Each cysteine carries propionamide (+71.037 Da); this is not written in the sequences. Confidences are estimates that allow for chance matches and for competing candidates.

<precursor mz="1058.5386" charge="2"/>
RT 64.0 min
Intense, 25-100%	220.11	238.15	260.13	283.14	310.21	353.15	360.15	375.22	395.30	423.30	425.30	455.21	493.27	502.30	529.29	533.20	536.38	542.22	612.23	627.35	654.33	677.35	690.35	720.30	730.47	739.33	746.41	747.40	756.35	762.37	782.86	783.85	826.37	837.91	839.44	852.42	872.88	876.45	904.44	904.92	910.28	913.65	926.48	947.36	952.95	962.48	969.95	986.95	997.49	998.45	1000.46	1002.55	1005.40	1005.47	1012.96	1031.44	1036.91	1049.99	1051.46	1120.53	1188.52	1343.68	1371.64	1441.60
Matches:
1) IPVLLSEEDTGSEPSGSLSAK	90%
Molecular formula: C90H150N22O36; Calculated monoisotopic mass: 2115.0583 Da; Precursor mass error: +2.0 ppm; Intensity explained: 14%; Cleavages seen: 6 of 20; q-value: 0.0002; Protein match: Tau-tubulin kinase 1 (TTBK1, Q5TCY1); Position in protein: 1056-1076; Organism: Homo sapiens; Order taken from the database: I1-V3, S6-D9, T10-G11, S12-E13, P14-K21
Fragment assignments:
b(3): 310.21
a(4): 395.30
b(4): 423.30
b(5): 536.38
y(8): 746.41
y(10): 962.48
y(12): 1120.53

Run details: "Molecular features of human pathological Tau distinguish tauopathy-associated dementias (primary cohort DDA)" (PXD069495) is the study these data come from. Material from Homo sapiens was analysed. Recorded for this sample: material: cerebral cortex; clinical group: chronic traumatic encephalopathy; extract: sarkosyl-insoluble fraction. Proteins were subjected to digestion with trypsin. The experiment used timsTOF Pro as its mass spectrometer.